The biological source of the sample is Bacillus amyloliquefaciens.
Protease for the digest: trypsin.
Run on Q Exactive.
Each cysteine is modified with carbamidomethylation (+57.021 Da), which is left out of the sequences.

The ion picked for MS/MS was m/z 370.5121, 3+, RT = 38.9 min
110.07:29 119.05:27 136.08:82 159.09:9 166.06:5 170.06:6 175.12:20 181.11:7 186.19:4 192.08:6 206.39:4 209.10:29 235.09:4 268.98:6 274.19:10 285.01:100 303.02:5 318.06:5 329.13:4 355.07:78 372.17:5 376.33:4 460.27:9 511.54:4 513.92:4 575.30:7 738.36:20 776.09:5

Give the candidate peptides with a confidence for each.
  YAHYDWVR (fairly high, 90%)

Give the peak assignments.
136.08 immonium Y, 110.07 immonium H, 738.36 y5, 175.12 y1, 274.19 y2, 460.27 y3, 159.09 immonium W, 575.30 y4, 372.17 b3

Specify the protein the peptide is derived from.
Beta-glucanase (I3QQ20), residues 228 to 235; it is shared, with other genes numbering 6.

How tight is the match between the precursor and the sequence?
Taking 370.5103 as the calculated m/z, the error equals +4.9 ppm.